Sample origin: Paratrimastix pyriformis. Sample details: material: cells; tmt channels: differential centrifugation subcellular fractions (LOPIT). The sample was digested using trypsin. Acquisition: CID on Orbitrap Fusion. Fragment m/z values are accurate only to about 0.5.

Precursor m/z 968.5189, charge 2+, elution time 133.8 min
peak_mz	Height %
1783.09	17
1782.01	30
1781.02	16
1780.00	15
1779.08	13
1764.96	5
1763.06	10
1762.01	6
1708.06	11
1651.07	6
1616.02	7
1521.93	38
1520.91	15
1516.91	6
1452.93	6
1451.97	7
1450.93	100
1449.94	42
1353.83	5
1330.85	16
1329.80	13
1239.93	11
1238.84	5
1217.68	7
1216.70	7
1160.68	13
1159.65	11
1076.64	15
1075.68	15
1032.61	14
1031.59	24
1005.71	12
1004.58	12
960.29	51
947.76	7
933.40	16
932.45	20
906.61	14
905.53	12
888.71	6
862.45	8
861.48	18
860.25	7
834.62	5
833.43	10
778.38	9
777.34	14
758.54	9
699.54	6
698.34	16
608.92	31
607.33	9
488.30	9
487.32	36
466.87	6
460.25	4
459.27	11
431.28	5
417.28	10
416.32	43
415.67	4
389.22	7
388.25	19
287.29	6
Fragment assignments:
mz,ion
607.33,y4
777.34,y6 +GL
905.53,y7 +Q
1004.58,y8 +V
1075.68,y9 +A
1238.84,y10 +Y
1449.94,y12 +PN
1520.91,y13 +A
287.29,b1 +(+229.16)-G
416.32,b2 +E
487.32,b3 +A
698.34,b5 +PN
861.48,b6 +Y
932.45,b7 +A
1031.59,b8 +V
1159.65,b9 +Q
1216.70,b10 +G
1329.80,b11 +L
1762.01,b14 +WVF
388.25,a2
459.27,a3
833.43,a6
417.28,b2 M+1
488.30,b3 M+1
778.38,y6 M+1
862.45,b6 M+1
1032.61,b8 M+1
Top hit: (+229.16)-GEAPNYAVQGLWVFR
Estimated probability: 0.99
Modified residues: a TMT 6/10/11-plex tag on the N-terminus
Molecular formula: C88[13C]4H135N22[15N]O23
Calculated monoisotopic mass: 1935.0206 Da
Bonds covered: 11 of 14
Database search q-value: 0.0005
Taxon: Paratrimastix pyriformis
Specificity: one end was not made by the enzyme